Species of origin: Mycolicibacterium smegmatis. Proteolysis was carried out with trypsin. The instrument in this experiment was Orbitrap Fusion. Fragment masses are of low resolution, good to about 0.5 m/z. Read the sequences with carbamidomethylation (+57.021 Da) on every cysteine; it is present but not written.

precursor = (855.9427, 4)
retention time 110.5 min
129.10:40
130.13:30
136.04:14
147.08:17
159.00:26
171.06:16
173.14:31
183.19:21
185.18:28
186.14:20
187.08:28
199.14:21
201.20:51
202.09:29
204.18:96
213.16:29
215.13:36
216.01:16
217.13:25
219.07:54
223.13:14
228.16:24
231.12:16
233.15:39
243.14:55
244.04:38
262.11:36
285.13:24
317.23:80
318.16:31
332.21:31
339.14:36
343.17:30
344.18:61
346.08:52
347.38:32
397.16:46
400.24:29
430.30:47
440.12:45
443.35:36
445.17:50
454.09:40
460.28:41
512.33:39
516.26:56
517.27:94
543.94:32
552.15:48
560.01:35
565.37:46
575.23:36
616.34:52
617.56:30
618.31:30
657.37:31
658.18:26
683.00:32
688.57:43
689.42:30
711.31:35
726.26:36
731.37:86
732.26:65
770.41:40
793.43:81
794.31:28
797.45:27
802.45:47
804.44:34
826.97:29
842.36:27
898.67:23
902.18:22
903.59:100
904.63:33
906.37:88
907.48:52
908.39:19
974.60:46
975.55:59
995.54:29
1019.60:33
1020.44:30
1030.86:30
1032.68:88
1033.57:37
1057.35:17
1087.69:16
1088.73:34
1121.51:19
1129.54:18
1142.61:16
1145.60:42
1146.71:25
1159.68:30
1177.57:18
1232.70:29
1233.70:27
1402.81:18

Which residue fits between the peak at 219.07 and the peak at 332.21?
Taking the difference yields 113.14, in agreement with leucine or isoleucine (L/I), residue mass 113.08.

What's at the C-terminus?
It is lysine (K).

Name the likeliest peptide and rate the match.
AM[+15.9949]LQDM[+15.9949]AILTGGQVISEEVGLSLETADVSLLGK
Match probability: 99%

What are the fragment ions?
y1-H2O at 129.10; y1 at 147.08; y3(2+) at 159.00; y2-NH3 at 187.08; y2 at 204.18; b2 at 219.07; y3 at 317.23; b3 at 332.21; y4 at 430.30; b4 at 460.28; y5 at 517.27; b5 at 575.23; y6 at 616.34; y7 at 731.37; b7 at 793.43; b7 13C at 794.31; y8 at 802.45; y9 at 903.59; y9 13C at 904.63; b8 at 906.37; b8 13C at 907.48; b9 at 1019.60; y10 at 1032.68; y10 13C at 1033.57; b22-H2O(2+) at 1129.54; y23-NH3(2+) or y23-H2O(2+) at 1142.61; y11 at 1145.60; y11 13C at 1146.71; b11 at 1177.57; y12 at 1232.70; y12 13C at 1233.70; y14 at 1402.81

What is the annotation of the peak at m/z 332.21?
It is b3 at m/z 332.21: the first 3 residues (AML), charge 1+.

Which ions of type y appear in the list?
y1, y2, y3, y4, y5, y6, y7, y8, y9, y10, y11, y12 and y14.

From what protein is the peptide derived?
Chaperonin GroEL 2 (groEL2, A0QQU5), residues 285 to 317.

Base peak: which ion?
The peak at m/z 903.59 is y9: the last 9 residues (TADVSLLGK), charge 1+.